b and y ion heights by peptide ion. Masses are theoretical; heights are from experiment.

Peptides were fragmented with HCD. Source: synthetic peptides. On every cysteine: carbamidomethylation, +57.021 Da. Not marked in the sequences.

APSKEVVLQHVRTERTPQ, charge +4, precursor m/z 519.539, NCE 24
(846.4630,9%) "y14^2+"
(824.4876,5%) "b8"
(781.9417,5%) "y13^2+"
(732.4075,14%) "y12^2+"
(711.4036,27%) "b7"
(682.8733,91%) "y11^2+"
(668.7043,68%) "y17^3+"
(636.3535,100%) "y16^3+"
(626.3312,95%) "y10^2+"
(612.3351,27%) "b6"
(607.3428,9%) "y15^3+"
(564.6444,9%) "y14^3+"
(562.3020,82%) "y9^2+"
(545.3062,9%) "b10^2+"
(521.6302,9%) "y13^3+"
(501.2780,5%) "y4"
(493.7725,23%) "y8^2+"
(488.6074,14%) "y12^3+"
(476.7767,9%) "b9^2+"
(455.5846,36%) "y11^3+"
(444.2383,9%) "y7^2+"
(417.8899,5%) "y10^3+"
(412.7475,9%) "b8^2+"
(375.2037,5%) "y9^3+"
(356.2054,23%) "b7^2+"
(306.6712,5%) "b6^2+"
(244.1292,64%) "y2"
(169.0972,14%) "b2"
(147.0764,18%) "y1"

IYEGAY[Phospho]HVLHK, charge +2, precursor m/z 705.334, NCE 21
(1263.5558,13%) "b10"
(1133.5139,33%) "y9"
(1126.4969,24%) "b9"
(1013.4128,15%) "b8"
(1004.4713,47%) "y8"
(914.3444,7%) "b7"
(876.4128,19%) "y6"
(648.7923,66%) "y10^2+"
(632.2816,54%) "b10^2+"
(567.2606,100%) "y9^2+"
(534.2559,7%) "b5"
(502.7393,24%) "y8^2+"
(496.3242,6%) "y4"
(406.1973,19%) "b3"
(397.2558,9%) "y3"
(284.1717,24%) "y2"
(277.1547,35%) "b2"
(147.1128,6%) "y1"

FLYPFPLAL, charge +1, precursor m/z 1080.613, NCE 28
(949.5182,10%) "b8"
(820.4603,23%) "y7"
(668.3442,7%) "b5"
(657.3970,67%) "y6"
(560.3442,11%) "y5"
(424.2231,8%) "b3"
(413.2758,100%) "y4"
(261.1598,13%) "b2"

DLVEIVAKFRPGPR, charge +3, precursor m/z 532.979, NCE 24
(684.9092,67%) "y12^2+"
(635.3749,100%) "y11^2+"
(586.3453,3%) "b10^2+"
(570.8536,35%) "y10^2+"
(570.3134,3%) "b5"
(514.3116,29%) "y9^2+"
(464.7774,8%) "y8^2+"
(429.2589,3%) "y7^2+"
(426.2459,2%) "y4"
(365.2114,3%) "y6^2+"
(329.1932,2%) "y3"
(328.1867,17%) "b3"
(229.1183,47%) "b2"
(175.1190,2%) "y1"

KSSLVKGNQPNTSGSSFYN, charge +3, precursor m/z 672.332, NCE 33
(942.5367,11%) "b9"
(860.4366,12%) "b17^2+"
(786.9025,16%) "b16^2+"
(743.3864,7%) "b15^2+"
(699.8704,7%) "b14^2+"
(671.3597,7%) "b13^2+"
(643.4138,5%) "b6"
(627.8437,9%) "b12^2+"
(577.3198,5%) "b11^2+"
(515.3188,20%) "b5"
(471.7720,2%) "b9^2+"
(416.2504,7%) "b4"
(296.1241,38%) "y2"
(216.1343,5%) "b2"
(133.0608,100%) "y1"

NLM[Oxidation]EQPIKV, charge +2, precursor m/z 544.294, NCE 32
(973.5387,3%) "y8"
(860.4546,76%) "y7"
(842.4077,8%) "b7"
(729.3236,5%) "b6"
(713.4192,34%) "y6"
(632.2708,21%) "b5"
(584.3766,9%) "y5"
(504.2122,13%) "b4"
(487.2730,7%) "y8^2+"
(456.3181,84%) "y4"
(430.7310,3%) "y7^2+"
(375.1697,25%) "b3"
(359.2653,6%) "y3"
(246.1812,100%) "y2"
(228.1343,25%) "b2"
(118.0863,6%) "y1"

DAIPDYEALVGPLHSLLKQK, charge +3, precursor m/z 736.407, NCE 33
(1403.8733,8%) "y13"
(1332.8362,11%) "y12"
(1219.7521,33%) "y11"
(1120.6837,75%) "y10"
(1063.6622,24%) "y9"
(954.5331,100%) "y17^2+"
(906.0067,23%) "y16^2+"
(853.5254,12%) "y7"
(848.4932,33%) "y15^2+"
(766.9616,14%) "y14^2+"
(716.4665,21%) "y6"
(702.4403,21%) "y13^2+"
(675.2985,2%) "b6"
(666.9218,12%) "y12^2+"
(629.4344,3%) "y5"
(610.3797,15%) "y11^2+"
(560.8455,26%) "y10^2+"
(532.3348,6%) "y9^2+"
(516.3504,8%) "y4"
(427.2664,7%) "y7^2+"
(403.2664,14%) "y3"
(397.2082,2%) "b4"
(300.1554,20%) "b3"
(275.1714,15%) "y2"
(187.0713,52%) "b2"
(147.1128,14%) "y1"